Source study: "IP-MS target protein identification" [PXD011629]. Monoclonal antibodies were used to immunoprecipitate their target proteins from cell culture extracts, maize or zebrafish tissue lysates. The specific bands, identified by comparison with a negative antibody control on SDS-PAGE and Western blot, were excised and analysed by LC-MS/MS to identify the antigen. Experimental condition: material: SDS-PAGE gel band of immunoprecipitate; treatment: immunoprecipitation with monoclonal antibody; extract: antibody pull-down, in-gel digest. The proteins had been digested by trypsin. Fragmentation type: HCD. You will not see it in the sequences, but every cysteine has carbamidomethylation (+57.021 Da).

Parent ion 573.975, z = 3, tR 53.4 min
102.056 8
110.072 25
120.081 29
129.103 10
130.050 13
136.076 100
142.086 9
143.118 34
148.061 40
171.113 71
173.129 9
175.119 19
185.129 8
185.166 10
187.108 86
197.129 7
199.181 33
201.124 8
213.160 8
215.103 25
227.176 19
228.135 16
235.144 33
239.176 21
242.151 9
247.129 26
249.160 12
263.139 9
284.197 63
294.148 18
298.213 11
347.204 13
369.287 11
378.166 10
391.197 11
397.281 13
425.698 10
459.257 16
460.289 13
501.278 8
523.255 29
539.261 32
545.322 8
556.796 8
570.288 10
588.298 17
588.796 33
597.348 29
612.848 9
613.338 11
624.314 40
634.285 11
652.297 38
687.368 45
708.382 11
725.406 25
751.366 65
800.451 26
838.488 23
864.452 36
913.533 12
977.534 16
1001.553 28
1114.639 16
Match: DVYVQLYLQHLTAR at M+1
Assignment confidence: 90%
Formula: C79H123N21O22
Share of listed intensity explained: 32%
Bond coverage: 10 of 13
Order not fixed by the main ion series: D1-V2, V4-Q5, T12-A13
Annotated peaks:
136.076,imm. Y
187.108,a2
597.348,y5
1001.553,y8
110.072,imm. H
725.406,y6
215.103,b2
838.488,y7
175.119,y1
1114.639,y9
347.204,y3
460.289,y4
708.382,y6-NH3
613.338,y10-NH3^2+
391.197,int(YVQ)
378.166,b3
612.848,y10-H2O^2+
501.278,y8^2+